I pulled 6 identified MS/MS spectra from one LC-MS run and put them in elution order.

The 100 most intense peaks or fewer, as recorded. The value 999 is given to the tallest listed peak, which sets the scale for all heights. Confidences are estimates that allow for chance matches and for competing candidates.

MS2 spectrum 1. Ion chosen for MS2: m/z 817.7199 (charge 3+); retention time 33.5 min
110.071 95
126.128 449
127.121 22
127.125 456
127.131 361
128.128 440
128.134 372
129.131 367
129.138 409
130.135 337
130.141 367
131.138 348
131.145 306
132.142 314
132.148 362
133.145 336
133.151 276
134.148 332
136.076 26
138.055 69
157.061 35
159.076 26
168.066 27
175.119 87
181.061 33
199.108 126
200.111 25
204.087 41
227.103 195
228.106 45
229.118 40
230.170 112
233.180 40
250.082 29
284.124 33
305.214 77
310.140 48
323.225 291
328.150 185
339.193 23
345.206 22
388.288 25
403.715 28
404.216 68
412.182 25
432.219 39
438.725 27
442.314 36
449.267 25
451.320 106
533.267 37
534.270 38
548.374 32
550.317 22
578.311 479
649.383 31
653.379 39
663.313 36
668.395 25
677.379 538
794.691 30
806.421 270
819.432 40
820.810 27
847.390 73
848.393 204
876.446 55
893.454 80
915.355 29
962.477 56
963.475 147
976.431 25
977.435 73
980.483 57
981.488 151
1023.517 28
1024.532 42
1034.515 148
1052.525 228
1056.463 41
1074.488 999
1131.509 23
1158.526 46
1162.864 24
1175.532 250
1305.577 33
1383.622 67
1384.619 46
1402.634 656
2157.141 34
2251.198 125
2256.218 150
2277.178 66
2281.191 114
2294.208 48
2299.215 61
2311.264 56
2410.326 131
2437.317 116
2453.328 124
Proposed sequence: [+304.2071]-SGEVESSAPETPEGQETGAER, probability 99%
Theoretical neutral mass: 2450.1370 Da
Mass error: +0.4 ppm
Bond coverage: 11 of 20
Protein match: Probable RNA polymerase II nuclear localization protein SLC7A6OS (Slc7a6os, A6IYW4)
Protein's organism: Rattus norvegicus
Precursor neutral mass: 2450.138 Da
Ions assigned:
m/z 126.13: reporter
m/z 127.12: reporter
m/z 127.13: reporter
m/z 127.13: reporter
m/z 128.13: reporter
m/z 128.13: reporter
m/z 129.13: reporter
m/z 129.14: reporter
m/z 130.14: reporter
m/z 130.14: reporter
m/z 131.14: reporter
m/z 131.15: reporter
m/z 132.14: reporter
m/z 132.15: reporter
m/z 133.15: reporter
m/z 133.15: reporter
m/z 134.15: reporter
m/z 175.12: y1
m/z 284.12: internal PEG
m/z 305.21: cleaved tag
m/z 310.14: internal PET-H2O
m/z 328.15: internal PET
m/z 412.18: internal PEGQ
m/z 432.22: y4
m/z 449.27: b2
m/z 533.27: y5
m/z 550.32: a3
m/z 578.31: b3
m/z 649.38: a4
m/z 677.38: b4
m/z 806.42: b5
m/z 847.39: y8
m/z 893.45: b6
m/z 962.48: b7-H2O
m/z 976.43: y9
m/z 980.48: b7
m/z 1056.46: y10-NH3

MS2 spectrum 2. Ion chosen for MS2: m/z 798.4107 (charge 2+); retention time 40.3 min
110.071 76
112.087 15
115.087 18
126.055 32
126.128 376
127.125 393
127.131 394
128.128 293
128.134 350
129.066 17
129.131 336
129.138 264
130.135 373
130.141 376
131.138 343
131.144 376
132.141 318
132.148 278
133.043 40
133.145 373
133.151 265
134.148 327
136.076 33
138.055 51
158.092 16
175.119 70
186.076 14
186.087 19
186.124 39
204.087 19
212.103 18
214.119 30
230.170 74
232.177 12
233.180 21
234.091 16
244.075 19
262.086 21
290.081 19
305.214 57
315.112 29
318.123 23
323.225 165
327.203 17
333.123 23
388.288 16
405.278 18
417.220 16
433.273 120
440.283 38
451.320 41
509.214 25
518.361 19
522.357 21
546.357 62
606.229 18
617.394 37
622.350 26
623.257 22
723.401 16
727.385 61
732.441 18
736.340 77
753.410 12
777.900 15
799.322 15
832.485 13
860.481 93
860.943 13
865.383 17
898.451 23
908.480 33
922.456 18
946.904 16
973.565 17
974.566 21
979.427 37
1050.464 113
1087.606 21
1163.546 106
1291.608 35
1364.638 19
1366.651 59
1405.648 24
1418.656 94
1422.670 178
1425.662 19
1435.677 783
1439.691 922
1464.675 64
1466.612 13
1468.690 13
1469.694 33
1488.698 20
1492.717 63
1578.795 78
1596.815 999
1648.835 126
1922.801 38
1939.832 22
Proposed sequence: [+304.2071]-QIANELNSSC[+57.0215]R, probability 99%
Theoretical neutral mass: 1594.8058 Da
Mass error: +0.7 ppm
Bond coverage: 8 of 10
Precursor neutral mass: 1594.807 Da
Ions assigned:
m/z 112.09: immonium R-NH3
m/z 126.13: reporter
m/z 127.13: reporter
m/z 127.13: reporter
m/z 128.13: reporter
m/z 128.13: reporter
m/z 129.13: reporter
m/z 129.14: reporter
m/z 130.14: reporter
m/z 130.14: reporter
m/z 131.14: reporter
m/z 131.14: reporter
m/z 132.14: reporter
m/z 132.15: reporter
m/z 133.04: immonium C(cam)
m/z 133.15: reporter
m/z 133.15: reporter
m/z 134.15: reporter
m/z 158.09: y1-NH3
m/z 175.12: y1
m/z 305.21: cleaved tag
m/z 318.12: y2-NH3
m/z 405.28: a1
m/z 433.27: b1
m/z 509.21: y4
m/z 518.36: a2
m/z 546.36: b2
m/z 606.23: y5-NH3
m/z 617.39: b3
m/z 623.26: y5
m/z 736.34: y6
m/z 832.49: a5
m/z 860.48: b5
m/z 865.38: y7
m/z 973.57: b6
m/z 974.57: b6 M+1
m/z 979.43: y8
m/z 1050.46: y9
m/z 1087.61: b7
m/z 1163.55: y10

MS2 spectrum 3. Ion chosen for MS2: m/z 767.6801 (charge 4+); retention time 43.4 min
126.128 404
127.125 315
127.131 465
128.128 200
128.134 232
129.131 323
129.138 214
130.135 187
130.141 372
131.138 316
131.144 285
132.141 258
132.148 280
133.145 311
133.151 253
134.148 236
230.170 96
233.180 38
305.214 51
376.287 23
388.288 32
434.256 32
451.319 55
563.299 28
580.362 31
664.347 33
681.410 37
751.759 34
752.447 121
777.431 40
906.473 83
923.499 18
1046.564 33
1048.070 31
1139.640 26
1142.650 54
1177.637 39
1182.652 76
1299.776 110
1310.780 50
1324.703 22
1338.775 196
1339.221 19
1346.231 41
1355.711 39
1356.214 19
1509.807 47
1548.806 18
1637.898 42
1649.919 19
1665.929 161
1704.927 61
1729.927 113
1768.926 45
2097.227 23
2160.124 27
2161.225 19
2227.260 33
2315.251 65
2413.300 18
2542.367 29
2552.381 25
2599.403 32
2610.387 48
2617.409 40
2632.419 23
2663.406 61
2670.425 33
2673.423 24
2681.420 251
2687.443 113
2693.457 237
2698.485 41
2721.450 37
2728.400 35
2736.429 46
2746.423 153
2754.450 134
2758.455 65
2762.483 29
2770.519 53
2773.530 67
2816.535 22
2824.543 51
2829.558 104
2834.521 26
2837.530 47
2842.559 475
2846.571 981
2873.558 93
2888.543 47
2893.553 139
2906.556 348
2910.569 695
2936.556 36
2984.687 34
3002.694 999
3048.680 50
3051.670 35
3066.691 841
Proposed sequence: [+304.2071]-EETLEK[+304.2071]PM[+15.9949]ADK[+304.2071]DATEK[+304.2071], probability 90%
Theoretical neutral mass: 3066.6901 Da
Mass error: +0.4 ppm
Bond coverage: 11 of 15
Protein match: MAP7 domain-containing protein 2 (Map7d2, D4A4L4)
Protein's organism: Rattus norvegicus
Precursor neutral mass: 3066.691 Da
Ions assigned:
m/z 126.13: reporter
m/z 127.13: reporter
m/z 127.13: reporter
m/z 128.13: reporter
m/z 128.13: reporter
m/z 129.13: reporter
m/z 129.14: reporter
m/z 130.14: reporter
m/z 130.14: reporter
m/z 131.14: reporter
m/z 131.14: reporter
m/z 132.14: reporter
m/z 132.15: reporter
m/z 133.15: reporter
m/z 133.15: reporter
m/z 134.15: reporter
m/z 305.21: cleaved tag
m/z 434.26: b1
m/z 451.32: y1
m/z 563.30: b2
m/z 580.36: y2
m/z 664.35: b3
m/z 681.41: y3
m/z 752.45: y4
m/z 777.43: b4
m/z 906.47: b5
m/z 1299.78: y6
m/z 1310.78: a6
m/z 1338.78: b6
m/z 1665.93: y10-CH4SO
m/z 1704.93: b10-CH4SO
m/z 1729.93: y10
m/z 1768.93: b10
m/z 2227.26: y12-CH4SO

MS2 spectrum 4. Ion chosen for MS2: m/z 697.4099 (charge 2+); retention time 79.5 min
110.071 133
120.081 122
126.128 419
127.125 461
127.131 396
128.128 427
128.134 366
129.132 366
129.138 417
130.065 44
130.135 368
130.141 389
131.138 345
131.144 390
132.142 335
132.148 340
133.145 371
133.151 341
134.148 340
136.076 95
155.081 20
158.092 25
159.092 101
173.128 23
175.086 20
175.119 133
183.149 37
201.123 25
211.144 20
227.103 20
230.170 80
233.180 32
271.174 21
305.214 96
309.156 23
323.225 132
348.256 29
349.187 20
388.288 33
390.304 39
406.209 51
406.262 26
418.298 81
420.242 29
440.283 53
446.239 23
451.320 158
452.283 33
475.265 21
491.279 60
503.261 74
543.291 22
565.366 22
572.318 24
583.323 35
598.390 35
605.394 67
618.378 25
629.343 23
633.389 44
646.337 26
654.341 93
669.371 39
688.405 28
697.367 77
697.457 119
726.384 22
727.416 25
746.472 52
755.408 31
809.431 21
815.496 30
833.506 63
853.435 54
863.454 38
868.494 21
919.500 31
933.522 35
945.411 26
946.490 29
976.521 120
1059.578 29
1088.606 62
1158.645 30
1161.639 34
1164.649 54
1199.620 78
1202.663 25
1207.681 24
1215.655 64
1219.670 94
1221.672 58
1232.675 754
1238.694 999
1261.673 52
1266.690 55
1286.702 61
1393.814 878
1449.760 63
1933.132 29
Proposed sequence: [+304.2071]-LGSALSWSIR, probability 90%
Theoretical neutral mass: 1392.8050 Da
Mass error: +0.2 ppm
Bond coverage: 6 of 9
Precursor neutral mass: 1392.805 Da
Ions assigned:
m/z 126.13: reporter
m/z 127.13: reporter
m/z 127.13: reporter
m/z 128.13: reporter
m/z 128.13: reporter
m/z 129.13: reporter
m/z 129.14: reporter
m/z 130.14: reporter
m/z 130.14: reporter
m/z 131.14: reporter
m/z 131.14: reporter
m/z 132.14: reporter
m/z 132.15: reporter
m/z 133.15: reporter
m/z 133.15: reporter
m/z 134.15: reporter
m/z 158.09: y1-NH3
m/z 159.09: immonium W
m/z 175.12: y1
m/z 271.17: y2-NH3
m/z 305.21: cleaved tag
m/z 390.30: a1
m/z 418.30: b1
m/z 605.39: a4
m/z 633.39: b4
m/z 688.41: parent-H2O++
m/z 746.47: b5
m/z 815.50: b6-H2O
m/z 833.51: b6
m/z 919.50: y8
m/z 976.52: y9
m/z 1088.61: b8-H2O
m/z 1393.81: parent

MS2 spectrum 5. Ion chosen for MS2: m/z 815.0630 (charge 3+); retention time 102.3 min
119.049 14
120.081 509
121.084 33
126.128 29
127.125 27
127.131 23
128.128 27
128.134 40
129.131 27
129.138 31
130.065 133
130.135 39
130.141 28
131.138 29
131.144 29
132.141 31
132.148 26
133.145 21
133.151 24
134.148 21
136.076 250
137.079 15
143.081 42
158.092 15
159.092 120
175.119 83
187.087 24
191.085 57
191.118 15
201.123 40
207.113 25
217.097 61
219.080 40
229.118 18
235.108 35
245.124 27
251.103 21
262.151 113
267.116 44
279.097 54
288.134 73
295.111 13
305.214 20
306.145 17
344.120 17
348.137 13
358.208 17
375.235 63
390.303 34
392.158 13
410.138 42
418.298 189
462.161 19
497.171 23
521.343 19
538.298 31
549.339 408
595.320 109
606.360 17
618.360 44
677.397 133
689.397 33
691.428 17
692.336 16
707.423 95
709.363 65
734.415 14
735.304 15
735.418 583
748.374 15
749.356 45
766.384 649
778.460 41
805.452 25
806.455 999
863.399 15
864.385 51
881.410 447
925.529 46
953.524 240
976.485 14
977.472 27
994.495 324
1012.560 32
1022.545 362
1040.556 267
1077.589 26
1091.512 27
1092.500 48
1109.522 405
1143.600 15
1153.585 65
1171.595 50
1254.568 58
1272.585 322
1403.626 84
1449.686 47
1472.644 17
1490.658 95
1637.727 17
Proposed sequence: [+304.2071]-LMWAFSMYDLDGNGYISR, probability 99%
Theoretical neutral mass: 2442.1673 Da
Mass error: -0.0 ppm
Bond coverage: 17 of 17
Precursor neutral mass: 2442.167 Da
Ions assigned:
m/z 120.08: immonium F
m/z 121.08: immonium F M+1
m/z 126.13: reporter
m/z 127.13: reporter
m/z 127.13: reporter
m/z 128.13: reporter
m/z 128.13: reporter
m/z 129.13: reporter
m/z 129.14: reporter
m/z 130.14: reporter
m/z 130.14: reporter
m/z 131.14: reporter
m/z 131.14: reporter
m/z 132.14: reporter
m/z 132.15: reporter
m/z 133.15: reporter
m/z 133.15: reporter
m/z 134.15: reporter
m/z 136.08: immonium Y
m/z 137.08: immonium Y M+1
m/z 158.09: y1-NH3
m/z 159.09: immonium W
m/z 175.12: y1
m/z 191.09: internal SM-CO
m/z 201.12: internal IS
m/z 207.11: internal FS-CO
m/z 217.10: internal FS-H2O
m/z 219.08: internal SM
m/z 229.12: internal DL
m/z 235.11: internal FS
m/z 245.12: y2-NH3
m/z 251.10: internal YD-CO
m/z 262.15: y2
m/z 267.12: internal MY-CO
m/z 279.10: internal YD
m/z 288.13: internal AFS-H2O
m/z 295.11: internal MY
m/z 305.21: cleaved tag
m/z 306.15: internal AFS
m/z 344.12: internal DGNG
m/z 358.21: y3-NH3
m/z 375.24: y3
m/z 390.30: a1
m/z 392.16: internal GNGY
m/z 410.14: internal MYD
m/z 418.30: b1
m/z 497.17: internal SMYD
m/z 521.34: a2
m/z 538.30: y4
m/z 549.34: b2
m/z 595.32: y5
m/z 692.34: y6-NH3
m/z 707.42: a3
m/z 709.36: y6
m/z 735.42: b3
m/z 748.37: y7-H2O
m/z 749.36: y7-NH3
m/z 766.38: y7
m/z 778.46: a4
m/z 806.46: b4
m/z 863.40: y8-H2O
m/z 864.39: y8-NH3
m/z 881.41: y8
m/z 925.53: a5
m/z 953.52: b5
m/z 976.49: y9-H2O
m/z 977.47: y9-NH3
m/z 994.50: y9
m/z 1012.56: a6
m/z 1022.55: b6-H2O
m/z 1040.56: b6
m/z 1091.51: y10-H2O
m/z 1092.50: y10-NH3
m/z 1109.52: y10
m/z 1143.60: a7
m/z 1153.59: b7-H2O
m/z 1171.60: b7
m/z 1254.57: y11-H2O
m/z 1272.59: y11
m/z 1403.63: y12
m/z 1449.69: b9
m/z 1472.64: y13-H2O
m/z 1490.66: y13
m/z 1637.73: y14

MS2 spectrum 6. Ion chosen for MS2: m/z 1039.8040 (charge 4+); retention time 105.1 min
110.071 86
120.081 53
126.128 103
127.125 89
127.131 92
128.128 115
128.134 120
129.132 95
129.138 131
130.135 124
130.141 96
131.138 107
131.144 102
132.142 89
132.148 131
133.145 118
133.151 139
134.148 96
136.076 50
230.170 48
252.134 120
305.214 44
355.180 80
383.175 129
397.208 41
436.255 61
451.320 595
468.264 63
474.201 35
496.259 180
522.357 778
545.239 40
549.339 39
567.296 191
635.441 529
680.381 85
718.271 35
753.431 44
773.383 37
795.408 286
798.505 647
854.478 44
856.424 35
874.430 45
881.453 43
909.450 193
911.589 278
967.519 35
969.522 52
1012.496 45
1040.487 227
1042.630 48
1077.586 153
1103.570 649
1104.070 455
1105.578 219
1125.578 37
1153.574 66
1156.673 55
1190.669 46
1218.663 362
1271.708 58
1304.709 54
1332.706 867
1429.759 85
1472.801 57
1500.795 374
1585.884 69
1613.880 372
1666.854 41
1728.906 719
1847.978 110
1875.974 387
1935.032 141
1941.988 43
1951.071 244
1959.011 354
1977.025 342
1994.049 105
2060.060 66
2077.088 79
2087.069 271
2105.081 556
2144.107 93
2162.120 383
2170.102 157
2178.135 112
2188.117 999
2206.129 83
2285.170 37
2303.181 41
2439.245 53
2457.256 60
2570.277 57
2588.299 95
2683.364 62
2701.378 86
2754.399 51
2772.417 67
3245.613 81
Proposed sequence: [+304.2071]-MLGFTNHINPALDFTQTPPGMLALDNMLYLAK[+304.2071], probability 99%
Theoretical neutral mass: 4155.1856 Da
Mass error: +0.3 ppm
Bond coverage: 28 of 31
Protein match: Engulfment and cell motility 2 (Elmo2, A0A8I6G6K9)
Protein's organism: Rattus norvegicus
Precursor neutral mass: 4155.187 Da
Ions assigned:
m/z 110.07: immonium H
m/z 120.08: immonium F
m/z 126.13: reporter
m/z 127.13: reporter
m/z 127.13: reporter
m/z 128.13: reporter
m/z 128.13: reporter
m/z 129.13: reporter
m/z 129.14: reporter
m/z 130.14: reporter
m/z 130.14: reporter
m/z 131.14: reporter
m/z 131.14: reporter
m/z 132.14: reporter
m/z 132.15: reporter
m/z 133.15: reporter
m/z 133.15: reporter
m/z 134.15: reporter
m/z 136.08: immonium Y
m/z 252.13: internal PPG
m/z 305.21: cleaved tag
m/z 383.18: internal PPGM
m/z 397.21: internal PALD
m/z 436.26: b1
m/z 451.32: y1
m/z 474.20: internal LDNM
m/z 496.26: internal PPGML
m/z 522.36: y2
m/z 549.34: b2
m/z 567.30: internal PPGMLA
m/z 635.44: y3
m/z 753.43: b4
m/z 798.51: y4
m/z 854.48: b5
m/z 911.59: y5
m/z 967.52: y15-NH3++
m/z 1042.63: y6
m/z 1077.59: a7
m/z 1103.57: b17++
m/z 1104.07: b17++ M+1
m/z 1105.58: b7
m/z 1156.67: y7
m/z 1190.67: a8
m/z 1218.66: b8
m/z 1271.71: y8
m/z 1304.71: a9
m/z 1332.71: b9
m/z 1429.76: b10
m/z 1472.80: a11
m/z 1500.80: b11
m/z 1585.88: a12
m/z 1613.88: b12
m/z 1728.91: b13
m/z 1847.98: a14
m/z 1875.97: b14
m/z 1951.07: y15
m/z 1959.01: b15-H2O
m/z 1977.03: b15
m/z 2077.09: a16
m/z 2087.07: b16-H2O
m/z 2105.08: b16
m/z 2178.14: a17
m/z 2188.12: b17-H2O
m/z 2206.13: b17
m/z 2285.17: b18-H2O
m/z 2303.18: b18
m/z 2439.25: b20-H2O
m/z 2457.26: b20
m/z 2570.28: b21-H2O
m/z 2588.30: b21
m/z 2683.36: b22-H2O
m/z 2701.38: b22
m/z 2754.40: b23-H2O
m/z 2772.42: b23
m/z 3245.61: b27

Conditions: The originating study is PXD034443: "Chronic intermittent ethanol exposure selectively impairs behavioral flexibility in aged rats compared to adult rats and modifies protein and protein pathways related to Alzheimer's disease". Derived from Rattus norvegicus. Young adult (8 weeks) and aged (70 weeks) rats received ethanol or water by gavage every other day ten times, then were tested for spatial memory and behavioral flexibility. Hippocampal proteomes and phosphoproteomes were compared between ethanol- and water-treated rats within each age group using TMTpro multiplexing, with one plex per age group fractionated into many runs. Conditions of this sample: material: hippocampus; time: young adult (8 weeks old at start); tmt mix: ethanol gavage and water gavage rats; fraction: 20. For digestion, trypsin was used. The instrument used was Q Exactive HF.